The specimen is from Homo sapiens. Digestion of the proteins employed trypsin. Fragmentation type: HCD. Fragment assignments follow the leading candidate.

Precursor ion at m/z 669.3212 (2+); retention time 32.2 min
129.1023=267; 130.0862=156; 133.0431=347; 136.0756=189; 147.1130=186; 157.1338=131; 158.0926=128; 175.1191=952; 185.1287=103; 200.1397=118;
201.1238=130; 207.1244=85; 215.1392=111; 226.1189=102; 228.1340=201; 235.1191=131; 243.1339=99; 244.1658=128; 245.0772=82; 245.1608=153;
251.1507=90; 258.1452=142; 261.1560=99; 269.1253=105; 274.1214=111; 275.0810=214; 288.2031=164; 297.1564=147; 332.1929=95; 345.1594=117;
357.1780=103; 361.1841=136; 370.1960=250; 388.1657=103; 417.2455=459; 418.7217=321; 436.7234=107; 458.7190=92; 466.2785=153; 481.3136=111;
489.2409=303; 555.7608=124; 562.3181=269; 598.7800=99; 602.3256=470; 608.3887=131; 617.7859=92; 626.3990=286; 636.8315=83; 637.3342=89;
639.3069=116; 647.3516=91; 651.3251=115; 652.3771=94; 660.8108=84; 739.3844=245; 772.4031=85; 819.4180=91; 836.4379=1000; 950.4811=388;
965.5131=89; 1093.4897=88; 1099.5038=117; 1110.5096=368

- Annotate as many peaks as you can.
  imm C(cam) at 133.04, y1-NH3 at 158.09, y1 at 175.12, a2 at 200.14, int PH-CO at 207.12, b2 at 228.13, int PH at 235.12, int HI at 251.15, int LC[Carbamidomethyl] at 274.12, int C[Carbamidomethyl]N at 275.08, y3 at 361.18, y6++ at 370.20, b3 at 388.17, y7++ at 418.72, y4 at 489.24, y9++ at 555.76, y5 at 602.33, parent-NH3++ at 660.81, y6 at 739.38, y7-NH3 at 819.42, y7 at 836.44, y8 at 950.48, y9-NH3 at 1093.49, y9 at 1110.51

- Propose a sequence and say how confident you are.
  1) [Carbamyl]-ALC[Carbamidomethyl]NPHIQADR [99%]